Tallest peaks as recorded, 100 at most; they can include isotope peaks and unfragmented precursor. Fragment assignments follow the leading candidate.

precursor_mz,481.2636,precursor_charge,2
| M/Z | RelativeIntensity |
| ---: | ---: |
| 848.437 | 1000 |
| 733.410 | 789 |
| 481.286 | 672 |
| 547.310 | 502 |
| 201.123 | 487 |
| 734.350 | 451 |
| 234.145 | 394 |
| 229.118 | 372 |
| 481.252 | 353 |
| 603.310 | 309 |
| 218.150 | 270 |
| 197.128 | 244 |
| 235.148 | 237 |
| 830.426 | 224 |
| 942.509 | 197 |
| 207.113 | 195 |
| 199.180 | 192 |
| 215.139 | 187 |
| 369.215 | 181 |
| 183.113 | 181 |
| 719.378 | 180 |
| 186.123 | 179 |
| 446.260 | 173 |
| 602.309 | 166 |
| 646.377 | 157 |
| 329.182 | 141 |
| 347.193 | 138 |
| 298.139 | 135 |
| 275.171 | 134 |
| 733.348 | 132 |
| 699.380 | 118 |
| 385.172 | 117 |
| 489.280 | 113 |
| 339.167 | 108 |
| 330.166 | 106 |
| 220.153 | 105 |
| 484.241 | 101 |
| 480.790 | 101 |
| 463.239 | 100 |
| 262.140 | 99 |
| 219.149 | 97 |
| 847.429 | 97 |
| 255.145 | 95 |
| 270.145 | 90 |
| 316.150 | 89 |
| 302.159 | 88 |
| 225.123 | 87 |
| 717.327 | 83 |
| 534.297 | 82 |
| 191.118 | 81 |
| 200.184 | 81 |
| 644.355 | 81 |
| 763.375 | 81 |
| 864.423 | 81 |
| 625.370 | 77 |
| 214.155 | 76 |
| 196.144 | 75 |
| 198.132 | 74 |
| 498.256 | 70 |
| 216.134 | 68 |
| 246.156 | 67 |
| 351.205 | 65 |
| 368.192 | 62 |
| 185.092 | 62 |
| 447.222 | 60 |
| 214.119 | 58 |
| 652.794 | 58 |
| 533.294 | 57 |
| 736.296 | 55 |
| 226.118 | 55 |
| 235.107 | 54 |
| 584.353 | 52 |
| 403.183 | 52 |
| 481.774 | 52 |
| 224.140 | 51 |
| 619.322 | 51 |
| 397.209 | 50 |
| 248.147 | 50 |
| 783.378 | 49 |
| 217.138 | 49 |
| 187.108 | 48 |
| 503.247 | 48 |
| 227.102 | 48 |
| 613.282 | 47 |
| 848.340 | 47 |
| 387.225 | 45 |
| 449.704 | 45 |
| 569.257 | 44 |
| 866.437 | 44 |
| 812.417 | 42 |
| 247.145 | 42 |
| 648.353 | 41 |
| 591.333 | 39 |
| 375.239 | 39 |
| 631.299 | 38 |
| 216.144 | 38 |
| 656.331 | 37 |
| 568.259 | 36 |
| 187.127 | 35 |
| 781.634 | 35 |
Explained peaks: a2 = 201.123; y2 = 218.150; y2 iso1 = 219.149; b2 = 229.118; b3-H2O = 298.139; b3 = 316.150; y3-H2O = 329.182; y3-NH3 = 330.166; y3 = 347.193; int. SVTV = 387.225; b4-H2O = 397.209; int. DSVT = 403.183; y4 = 446.260; b5-H2O = 498.256; y5 = 547.310; y6 = 646.377; y7 = 733.410; y8-H2O = 830.426; y8 = 848.437
Proposed sequence: IDSVTVEAK (0.99)
Molecular formula: C41H72N10O16; Theoretical neutral mass: 960.5128 Da; Matched intensity: 36%; Bond coverage: 7 of 8; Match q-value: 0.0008; Protein: Hsp90 co-chaperone Cdc37 (CDC37, P06101); Position in protein: 149-157; Organism: Saccharomyces cerevisiae; Order not shown by the fragments: A8-K9

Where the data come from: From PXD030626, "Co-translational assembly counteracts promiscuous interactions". The sample derives from Saccharomyces cerevisiae. The sample: material: affinity pull-down eluate. The peptides result from digestion with trypsin. Mass spectrometer: Orbitrap Fusion Lumos. Where isotope peaks gave a fragment's charge, it was converted to its singly charged m/z.